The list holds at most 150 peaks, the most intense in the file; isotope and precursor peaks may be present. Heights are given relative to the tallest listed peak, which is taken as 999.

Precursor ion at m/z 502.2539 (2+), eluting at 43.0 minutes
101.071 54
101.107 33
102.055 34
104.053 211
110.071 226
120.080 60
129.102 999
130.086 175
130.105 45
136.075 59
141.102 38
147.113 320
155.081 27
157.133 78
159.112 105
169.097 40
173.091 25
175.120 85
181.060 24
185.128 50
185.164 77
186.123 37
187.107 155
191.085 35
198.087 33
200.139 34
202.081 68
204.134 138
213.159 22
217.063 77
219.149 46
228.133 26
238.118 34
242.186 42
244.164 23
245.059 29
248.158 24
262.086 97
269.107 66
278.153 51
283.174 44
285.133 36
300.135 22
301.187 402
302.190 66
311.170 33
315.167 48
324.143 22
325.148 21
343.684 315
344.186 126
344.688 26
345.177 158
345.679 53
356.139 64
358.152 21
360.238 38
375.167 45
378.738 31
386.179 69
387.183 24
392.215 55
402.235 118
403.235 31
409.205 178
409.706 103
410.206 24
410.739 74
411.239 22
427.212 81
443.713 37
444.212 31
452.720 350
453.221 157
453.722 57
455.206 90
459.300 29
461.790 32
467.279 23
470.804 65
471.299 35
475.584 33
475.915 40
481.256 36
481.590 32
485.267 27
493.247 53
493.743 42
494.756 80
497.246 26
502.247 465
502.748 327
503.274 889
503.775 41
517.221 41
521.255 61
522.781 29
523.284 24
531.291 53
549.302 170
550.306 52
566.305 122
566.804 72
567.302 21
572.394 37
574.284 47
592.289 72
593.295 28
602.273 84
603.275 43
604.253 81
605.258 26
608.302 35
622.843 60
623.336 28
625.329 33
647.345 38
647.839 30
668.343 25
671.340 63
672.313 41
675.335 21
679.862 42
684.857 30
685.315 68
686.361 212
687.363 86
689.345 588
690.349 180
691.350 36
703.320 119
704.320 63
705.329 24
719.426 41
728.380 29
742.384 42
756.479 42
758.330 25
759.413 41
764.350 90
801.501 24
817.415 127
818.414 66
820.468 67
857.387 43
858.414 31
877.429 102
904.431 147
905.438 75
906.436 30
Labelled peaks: 101.11 immonium K, 104.05 immonium M, 110.07 immonium H, 120.08 immonium F, 129.10 y1-H2O, 130.09 y1-NH3, 130.11 y1-H2O 13C, 147.11 y1, 155.08 int(PG), 159.11 a2, 169.10 b2-H2O, 186.12 y2-H2O, 187.11 b2, 204.13 y2, 269.11 int(MH), 283.17 y3-H2O, 285.13 int(HF), 300.14 b3-H2O, 301.19 y3, 302.19 y3 13C, 343.68 y6++, 344.19 y6++ 13C, 344.69 y6++ 13C2, 356.14 int(SMH), 386.18 int(HFT), 387.18 int(HFT) 13C, 402.24 y4, 403.24 y4 13C, 409.21 y7++, 409.71 y7++ 13C, 410.21 y7++ 13C2, 427.21 a4, 443.71 y8-H2O++, 444.21 y8-H2O++ 13C, 452.72 y8++, 453.22 y8++ 13C, 453.72 y8++ 13C2, 455.21 b4, 493.25 p-H2O++, 493.74 p-NH3++, 517.22 int(MHFT), 531.29 y5-H2O, 549.30 y5, 550.31 y5 13C, 574.28 a5, 602.27 b5, 603.28 b5 13C, 685.32 b6-H2O, 686.36 y6, 687.36 y6 13C, 703.32 b6, 704.32 b6 13C, 705.33 b6 13C2, 904.43 y8, 905.44 y8 13C, 906.44 y8 13C2
Call: VSMHFTPGK
Confidence in the match: 99%
Could also be: none
Formula: C45H70N12O12S | Theoretical neutral mass: 1002.4957 Da | Precursor mass error: -2.4 ppm | Intensity explained: 50% | Precursor neutral mass: 1002.493 Da | Residues the ladder does not order: none
Probably co-isolated: M(ox)NLSNLKPAEGSTK/3 at m/z 502.59, with 248.16 y2, 262.09 b2, 375.17 b3, 392.22 y4, 521.26 y5, 592.29 y6, 689.35 y7

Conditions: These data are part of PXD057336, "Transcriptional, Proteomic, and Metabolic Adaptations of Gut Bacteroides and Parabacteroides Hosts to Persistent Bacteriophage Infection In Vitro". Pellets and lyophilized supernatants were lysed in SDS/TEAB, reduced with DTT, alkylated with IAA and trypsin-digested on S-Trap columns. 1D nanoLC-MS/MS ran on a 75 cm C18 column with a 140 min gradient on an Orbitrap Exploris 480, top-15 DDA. Cleavage enzyme: trypsin. The mass spectrometer used was Orbitrap Exploris 480, with HCD as the fragmentation method.